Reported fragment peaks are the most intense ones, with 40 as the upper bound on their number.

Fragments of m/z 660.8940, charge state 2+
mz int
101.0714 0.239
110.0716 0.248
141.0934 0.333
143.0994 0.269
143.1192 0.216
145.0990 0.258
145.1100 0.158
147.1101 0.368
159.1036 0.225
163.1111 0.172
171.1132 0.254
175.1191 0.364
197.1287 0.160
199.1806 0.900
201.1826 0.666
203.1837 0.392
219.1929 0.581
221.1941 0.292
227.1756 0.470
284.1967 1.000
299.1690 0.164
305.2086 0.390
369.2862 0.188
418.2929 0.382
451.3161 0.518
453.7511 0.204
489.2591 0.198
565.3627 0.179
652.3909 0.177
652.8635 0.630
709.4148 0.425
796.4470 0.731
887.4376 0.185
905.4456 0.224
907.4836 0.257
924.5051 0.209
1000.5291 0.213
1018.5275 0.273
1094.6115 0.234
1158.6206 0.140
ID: IIGLQSGSNK(itraq8)
Estimated probability: 99%
Modified residues: an iTRAQ 8-plex tag on K10
Elemental formula: C50[13C]7H101N16[15N]O18
Calculated monoisotopic mass: 1319.7716 Da
Neutral mass: 1319.773 Da
Explained peaks: 101.0714 (Imm-Q) | 199.1806 (a2) | 227.1756 (b2) | 284.1967 (b3) | 299.1690 (internal-GLQ) | 451.3161 (y1) | 453.7511 (y6-H2O++) | 565.3627 (y2) | 652.3909 (y3) | 709.4148 (y4) | 796.4470 (y5) | 907.4836 (y6-NH3) | 924.5051 (y6) | 1094.6115 (y8)

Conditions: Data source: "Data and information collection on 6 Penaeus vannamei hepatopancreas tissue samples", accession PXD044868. The biological source of the sample is Penaeus vannamei. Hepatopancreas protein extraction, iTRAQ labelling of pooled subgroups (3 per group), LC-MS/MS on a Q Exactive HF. Recorded for this sample: material: hepatopancreas; treatment: white spot syndrome virus infection; time: 12 h post infection. The digestion used trypsin. The experiment used Q Exactive HF as its mass spectrometer.